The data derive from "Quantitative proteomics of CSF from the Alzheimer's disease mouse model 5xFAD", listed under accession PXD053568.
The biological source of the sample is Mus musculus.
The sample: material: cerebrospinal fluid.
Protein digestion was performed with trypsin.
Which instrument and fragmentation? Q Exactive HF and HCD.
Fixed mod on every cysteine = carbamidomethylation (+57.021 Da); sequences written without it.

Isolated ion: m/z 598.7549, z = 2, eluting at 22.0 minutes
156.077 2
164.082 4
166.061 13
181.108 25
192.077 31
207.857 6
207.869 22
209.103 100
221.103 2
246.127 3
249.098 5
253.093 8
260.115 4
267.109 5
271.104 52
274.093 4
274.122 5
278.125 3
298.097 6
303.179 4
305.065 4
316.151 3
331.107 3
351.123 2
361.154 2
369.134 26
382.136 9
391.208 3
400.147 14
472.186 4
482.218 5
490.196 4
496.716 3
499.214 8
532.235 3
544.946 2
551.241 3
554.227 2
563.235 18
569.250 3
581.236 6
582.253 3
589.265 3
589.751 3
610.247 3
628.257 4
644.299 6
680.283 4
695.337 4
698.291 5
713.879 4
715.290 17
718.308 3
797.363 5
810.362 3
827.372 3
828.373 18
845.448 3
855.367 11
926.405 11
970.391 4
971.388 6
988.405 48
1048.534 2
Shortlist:
* AHCLSEVEHD	99%
Modified residues: only the fixed ones
Matched intensity: 72%
Organism: Mus musculus
Observed mass: 1195.495 Da
Residues the ladder does not order: none
Peaks accounted for: 181.108 -> a(2); 209.103 -> b(2); 246.127 -> int CL-CO; 249.098 -> int EH-H2O; 253.093 -> y(2)-H2O; 267.109 -> int EH; 271.104 -> y(2); 274.122 -> int CL; 298.097 -> int HC; 316.151 -> int SEV; 351.123 -> b(3)-H2O; 361.154 -> int CLS; 369.134 -> b(3); 382.136 -> y(3)-H2O; 400.147 -> y(3); 482.218 -> b(4); 490.196 -> int CLSE; 499.214 -> y(4); 532.235 -> b(9)^2; 551.241 -> b(5)-H2O; 554.227 -> y(9)-H2O^2; 563.235 -> y(9)^2; 569.250 -> b(5); 589.751 -> prec-H2O^2; 610.247 -> y(5)-H2O; 628.257 -> y(5); 680.283 -> b(6)-H2O; 698.291 -> b(6); 715.290 -> y(6); 797.363 -> b(7); 810.362 -> y(7)-H2O; 828.373 -> y(7); 926.405 -> b(8); 970.391 -> y(8)-H2O; 988.405 -> y(8)